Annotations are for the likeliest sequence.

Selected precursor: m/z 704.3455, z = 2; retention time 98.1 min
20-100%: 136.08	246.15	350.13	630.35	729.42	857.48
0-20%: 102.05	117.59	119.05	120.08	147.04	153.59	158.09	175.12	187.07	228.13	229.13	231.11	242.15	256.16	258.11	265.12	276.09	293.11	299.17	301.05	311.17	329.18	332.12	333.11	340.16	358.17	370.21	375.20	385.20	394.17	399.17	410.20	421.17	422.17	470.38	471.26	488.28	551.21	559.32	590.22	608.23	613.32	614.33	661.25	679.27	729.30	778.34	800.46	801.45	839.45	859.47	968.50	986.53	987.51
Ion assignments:
mz,ion
175.12,y1 +R
246.15,y2 +A
375.20,y3 +E
488.28,y4 +L
559.32,y5 +A
630.35,y6 +A
729.42,y7 +V
800.46,y8 +A
857.48,y9 +G
986.53,y10 +E
422.17,b3 +[-17.0265]-QFY
551.21,b4 +E
608.23,b5 +G
679.27,b6 +A
778.34,b7 +V
158.09,y1-17
229.13,y2-17
358.17,y3-17
471.26,y4-17
590.22,b5-18
231.11,a2
394.17,a3
187.07,internal EG
228.13,internal GAV
242.15,internal AVA
256.16,internal AAL
258.11,internal EGA
265.12,internal YE-28
293.11,internal YE
299.17,internal GAVA
332.12,internal YEG-18
350.13,internal YEG
385.20,internal AALE
421.17,internal YEGA
102.05,imm. E
120.08,imm. F
136.08,imm. Y
Proposed sequence: [-17.0265]-QFYEGAVAALEAR
Confidence: high
Elemental formula: C64H94N16O20
Theoretical neutral mass: 1406.6830 Da
Taxon: Nitrospira moscoviensis

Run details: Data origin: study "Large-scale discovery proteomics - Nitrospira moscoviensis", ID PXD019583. Derived from Nitrospira moscoviensis. Recorded for this sample: run type: fraction series; strain: M-1; genome: NZ_CP011801.1; material: cells; medium: NOB mineral salts medium with nitrite; setting: membrane bioreactor, steady state; extract: soluble protein fraction, high pH reversed-phase fractionated; fraction: high pH fraction 4. Digestion protease: trypsin. Source instrument: Q Exactive.